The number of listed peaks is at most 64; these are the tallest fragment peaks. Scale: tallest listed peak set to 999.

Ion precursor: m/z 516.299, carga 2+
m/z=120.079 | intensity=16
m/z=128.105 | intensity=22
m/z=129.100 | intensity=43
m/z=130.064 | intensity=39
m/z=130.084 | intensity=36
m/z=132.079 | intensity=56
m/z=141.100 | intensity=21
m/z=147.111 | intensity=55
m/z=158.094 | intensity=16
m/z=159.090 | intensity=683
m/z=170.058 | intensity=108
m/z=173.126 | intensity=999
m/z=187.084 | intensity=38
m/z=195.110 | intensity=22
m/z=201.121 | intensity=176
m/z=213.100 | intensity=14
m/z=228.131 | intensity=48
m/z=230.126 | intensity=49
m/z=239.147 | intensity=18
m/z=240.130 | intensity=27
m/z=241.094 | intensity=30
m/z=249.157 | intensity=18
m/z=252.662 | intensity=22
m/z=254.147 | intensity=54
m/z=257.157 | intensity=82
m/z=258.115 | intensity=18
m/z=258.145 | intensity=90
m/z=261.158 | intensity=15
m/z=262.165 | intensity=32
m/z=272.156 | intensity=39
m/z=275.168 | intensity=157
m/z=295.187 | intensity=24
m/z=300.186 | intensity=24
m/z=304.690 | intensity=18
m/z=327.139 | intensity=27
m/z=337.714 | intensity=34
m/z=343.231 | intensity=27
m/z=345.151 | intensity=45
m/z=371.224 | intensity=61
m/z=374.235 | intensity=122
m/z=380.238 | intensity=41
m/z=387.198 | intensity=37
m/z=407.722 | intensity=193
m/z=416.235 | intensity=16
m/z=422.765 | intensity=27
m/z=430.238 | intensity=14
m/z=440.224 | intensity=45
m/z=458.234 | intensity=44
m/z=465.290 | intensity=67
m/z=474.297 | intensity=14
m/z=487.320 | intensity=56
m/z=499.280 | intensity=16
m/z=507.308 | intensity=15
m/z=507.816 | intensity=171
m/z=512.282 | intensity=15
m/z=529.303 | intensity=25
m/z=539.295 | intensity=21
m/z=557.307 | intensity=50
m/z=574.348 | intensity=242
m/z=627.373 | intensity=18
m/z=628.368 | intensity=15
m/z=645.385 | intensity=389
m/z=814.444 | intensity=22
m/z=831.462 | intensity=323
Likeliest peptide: SLWASLVQK (confident, 99%)
Chemical formula: C48H78N12O13
Monoisotopic mass: 1030.5811 Da
Matched intensity: 78%
Cleavages seen: 7 of 8
Measured neutral mass: 1030.583 Da
Residues whose order the peaks leave open: S1-L2
Assigned peaks:
m/z=120.079 | intensity=16 | id=?
m/z=128.105 | intensity=22 | id=?
m/z=129.100 | intensity=43 | id=y1-18
m/z=130.064 | intensity=39 | id=?
m/z=130.084 | intensity=36 | id=y1-17
m/z=132.079 | intensity=56 | id=?
m/z=141.100 | intensity=21 | id=?
m/z=147.111 | intensity=55 | id=y1
m/z=158.094 | intensity=16 | id=?
m/z=159.090 | intensity=683 | id=imm. W
m/z=170.058 | intensity=108 | id=?
m/z=173.126 | intensity=999 | id=a2
m/z=187.084 | intensity=38 | id=?
m/z=195.110 | intensity=22 | id=?
m/z=201.121 | intensity=176 | id=b2
m/z=213.100 | intensity=14 | id=?
m/z=228.131 | intensity=48 | id=internal VQ
m/z=230.126 | intensity=49 | id=?
m/z=239.147 | intensity=18 | id=?
m/z=240.130 | intensity=27 | id=?
m/z=241.094 | intensity=30 | id=?
m/z=249.157 | intensity=18 | id=?
m/z=252.662 | intensity=22 | id=?
m/z=254.147 | intensity=54 | id=internal ASL-18
m/z=257.157 | intensity=82 | id=y2-18
m/z=258.115 | intensity=18 | id=?
m/z=258.145 | intensity=90 | id=y2-17
m/z=261.158 | intensity=15 | id=?
m/z=262.165 | intensity=32 | id=?
m/z=272.156 | intensity=39 | id=internal ASL
m/z=275.168 | intensity=157 | id=y2
m/z=295.187 | intensity=24 | id=?
m/z=300.186 | intensity=24 | id=internal SLV
m/z=304.690 | intensity=18 | id=?
m/z=327.139 | intensity=27 | id=internal WAS-18
m/z=337.714 | intensity=34 | id=?
m/z=343.231 | intensity=27 | id=?
m/z=345.151 | intensity=45 | id=internal WAS
m/z=371.224 | intensity=61 | id=internal ASLV
m/z=374.235 | intensity=122 | id=y3
m/z=380.238 | intensity=41 | id=?
m/z=387.198 | intensity=37 | id=b3
m/z=407.722 | intensity=193 | id=y7-17^2
m/z=416.235 | intensity=16 | id=y7^2
m/z=422.765 | intensity=27 | id=?
m/z=430.238 | intensity=14 | id=a4
m/z=440.224 | intensity=45 | id=b4-18
m/z=458.234 | intensity=44 | id=b4
m/z=465.290 | intensity=67 | id=?
m/z=474.297 | intensity=14 | id=?
m/z=487.320 | intensity=56 | id=y4
m/z=499.280 | intensity=16 | id=?
m/z=507.308 | intensity=15 | id=?
m/z=507.816 | intensity=171 | id=?
m/z=512.282 | intensity=15 | id=?
m/z=529.303 | intensity=25 | id=?
m/z=539.295 | intensity=21 | id=?
m/z=557.307 | intensity=50 | id=?
m/z=574.348 | intensity=242 | id=y5
m/z=627.373 | intensity=18 | id=y6-18
m/z=628.368 | intensity=15 | id=?
m/z=645.385 | intensity=389 | id=y6
m/z=814.444 | intensity=22 | id=y7-17
m/z=831.462 | intensity=323 | id=y7

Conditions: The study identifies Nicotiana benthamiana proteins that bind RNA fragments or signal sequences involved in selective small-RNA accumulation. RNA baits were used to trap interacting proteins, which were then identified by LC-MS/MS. Sample details: organism: Nicotiana benthamiana. The proteins had been digested by trypsin. Note that the data were acquired on Orbitrap Exploris 480 with HCD fragmentation.